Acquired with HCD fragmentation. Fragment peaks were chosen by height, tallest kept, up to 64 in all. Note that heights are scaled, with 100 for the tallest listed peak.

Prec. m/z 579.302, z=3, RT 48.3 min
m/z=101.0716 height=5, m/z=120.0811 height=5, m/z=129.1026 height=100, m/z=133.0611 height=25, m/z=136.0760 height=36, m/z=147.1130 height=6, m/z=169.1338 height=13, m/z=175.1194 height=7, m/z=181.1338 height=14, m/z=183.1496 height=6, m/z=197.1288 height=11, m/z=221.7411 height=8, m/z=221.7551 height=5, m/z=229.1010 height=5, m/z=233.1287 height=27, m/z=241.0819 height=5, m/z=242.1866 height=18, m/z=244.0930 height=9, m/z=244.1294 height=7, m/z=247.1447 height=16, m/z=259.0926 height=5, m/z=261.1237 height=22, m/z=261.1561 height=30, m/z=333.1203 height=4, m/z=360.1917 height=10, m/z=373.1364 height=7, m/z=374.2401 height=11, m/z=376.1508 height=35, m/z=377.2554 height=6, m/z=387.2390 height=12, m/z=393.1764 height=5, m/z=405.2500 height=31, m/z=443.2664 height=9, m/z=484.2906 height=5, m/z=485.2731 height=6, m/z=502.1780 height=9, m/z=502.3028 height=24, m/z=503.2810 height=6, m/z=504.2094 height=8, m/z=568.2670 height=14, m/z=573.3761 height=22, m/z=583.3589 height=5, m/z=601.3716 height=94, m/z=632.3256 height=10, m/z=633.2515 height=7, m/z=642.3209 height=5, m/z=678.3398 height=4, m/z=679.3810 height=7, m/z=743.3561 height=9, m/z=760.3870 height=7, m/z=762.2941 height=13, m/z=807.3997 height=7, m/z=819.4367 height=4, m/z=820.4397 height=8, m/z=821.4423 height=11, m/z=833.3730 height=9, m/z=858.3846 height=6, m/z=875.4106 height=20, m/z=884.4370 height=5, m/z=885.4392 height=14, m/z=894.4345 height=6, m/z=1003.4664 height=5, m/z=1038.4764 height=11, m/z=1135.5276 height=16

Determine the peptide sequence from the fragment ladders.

Precursor m/z 579.302, charge 3+, neutral mass 1734.884 Da.

The y series goes from the C-terminus, and its starting value is water plus a proton (19.018):
y1 133.0611: +114.0433 = N
y2 261.1561: +128.0950 = K
y3 374.2401: +113.0840 = L/I
y4 503.2810: +129.0409 = E
y5 632.3256: +129.0446 = E
y6 760.3870: +128.0614 = Q
y7 875.4106: +115.0236 = D
y8 1038.4764: +163.0658 = Y
y9 1135.5276: +97.0512 = P
Last y -> MH+ (whole peptide): 600.36 = unidentified residues

b ions, from the N-terminus, starting at a proton (1.007):
b2 242.1866: +241.1793 = a gap that fits K + L/I (order open)
b3 405.2500: +163.0634 = Y
b4 502.3028: +97.0528 = P
b5 601.3716: +99.0688 = V

Partial sequence: <241.1793>YPVPYDQEELKN. I and L are not distinguished.

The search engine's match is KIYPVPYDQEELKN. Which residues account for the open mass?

- KI: calculated 241.179, observed 241.1793
Calculated mass 1734.883 Da; observed 1734.884 Da.

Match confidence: firm, 99%
Assigned peaks: 101.0716 = imm. Q | 133.0611 = y1 | 136.0760 = imm. Y | 169.1338 = internal-PV-CO | 197.1288 = internal-PV | 233.1287 = internal-YP-CO | 241.0819 = internal-EE-H2O | 242.1866 = b2 | 244.0930 = internal-DQ | 244.1294 = y2-NH3 | 259.0926 = internal-EE | 261.1237 = internal-YP | 261.1561 = y2 | 360.1917 = internal-YPV | 373.1364 = internal-DQE | 374.2401 = y3 | 376.1508 = internal-PYD | 377.2554 = a3 | 387.2390 = b3-H2O | 405.2500 = b3 | 484.2906 = b4-H2O | 485.2731 = b4-NH3 | 502.1780 = internal-DQEE | 502.3028 = b4 | 503.2810 = y4 | 504.2094 = internal-PYDQ | 568.2670 = y9++ | 573.3761 = a5 | 583.3589 = b5-H2O | 601.3716 = b5 | 632.3256 = y5 | 633.2515 = internal-PYDQE | 743.3561 = y6-NH3 | 760.3870 = y6 | 762.2941 = internal-PYDQEE | 858.3846 = y7-NH3 | 875.4106 = y7 | 1038.4764 = y8 | 1135.5276 = y9